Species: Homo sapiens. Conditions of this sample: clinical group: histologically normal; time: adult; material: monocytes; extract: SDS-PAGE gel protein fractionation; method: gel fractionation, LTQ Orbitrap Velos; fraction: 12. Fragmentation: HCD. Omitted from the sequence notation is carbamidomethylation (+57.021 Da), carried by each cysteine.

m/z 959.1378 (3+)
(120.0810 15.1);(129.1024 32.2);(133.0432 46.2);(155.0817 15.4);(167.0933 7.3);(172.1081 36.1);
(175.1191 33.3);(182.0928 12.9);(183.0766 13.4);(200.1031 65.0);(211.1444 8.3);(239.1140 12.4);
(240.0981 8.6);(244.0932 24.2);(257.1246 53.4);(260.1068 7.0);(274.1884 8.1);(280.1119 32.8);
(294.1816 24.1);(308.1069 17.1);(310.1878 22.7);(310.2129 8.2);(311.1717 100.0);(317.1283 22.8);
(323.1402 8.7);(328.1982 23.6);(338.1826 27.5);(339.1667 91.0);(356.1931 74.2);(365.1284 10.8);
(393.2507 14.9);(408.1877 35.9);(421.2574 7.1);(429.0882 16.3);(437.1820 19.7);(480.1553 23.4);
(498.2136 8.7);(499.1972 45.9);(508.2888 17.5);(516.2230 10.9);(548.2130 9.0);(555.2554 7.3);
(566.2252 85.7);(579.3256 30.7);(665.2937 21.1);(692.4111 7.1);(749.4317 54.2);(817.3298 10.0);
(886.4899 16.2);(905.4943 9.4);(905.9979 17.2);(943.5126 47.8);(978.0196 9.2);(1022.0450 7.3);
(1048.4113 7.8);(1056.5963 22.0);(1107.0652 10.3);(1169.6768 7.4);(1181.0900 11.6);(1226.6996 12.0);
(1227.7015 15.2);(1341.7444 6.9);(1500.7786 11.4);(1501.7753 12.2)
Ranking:
  QAGVCFGDSGSPLVCNGLIHGIASFVRG [probable]
  QAGVCFGDSGSPLVCNGLIGHIASFVRG [unlikely]
These differ by one swap of neighbours.
Mods: only the fixed ones | Chemical formula: C124H195N37O38S2 | Calculated mass: 2874.3905 Da | Precursor mass error: +0.4 ppm | Intensity explained: 61% | Stretches of unproven order: Q1-A2, G7-S11, P12-V14, C15-N16, H20-G21, I22-G28
Annotation for the leading candidate: Imm-F 120.0810; Imm-C(cam) 133.0432; a2+ 172.1081; b2-H2O+ 182.0928; b2-NH3+ 183.0766; b2+ 200.1031; internal PL 211.1444; b3-H2O+ 239.1140; b3-NH3+ 240.0981; b3+ 257.1246; internal VC 260.1068; internal CF-CO 280.1119; internal CF 308.1069; internal PLV 310.2129; internal GVC 317.1283; a4+ 328.1982; b4-H2O+ 338.1826; b4-NH3+ 339.1667; b4+ 356.1931; internal CFG 365.1284; internal GLIH 421.2574; internal CFGD 480.1553; b5-H2O+ 498.2136; b5-NH3+ 499.1972; b5+ 516.2230; y7+ 749.4317; b8-H2O+ 817.3298; y17++ 905.4943; y17++ isotope 905.9979; y9+ 943.5126; b11-H2O+ 1048.4113; y10+ 1056.5963; y22++ 1107.0652; y11+ 1169.6768; y12+ 1226.6996; y12+ isotope 1227.7015; y14+ 1500.7786; y14+ isotope 1501.7753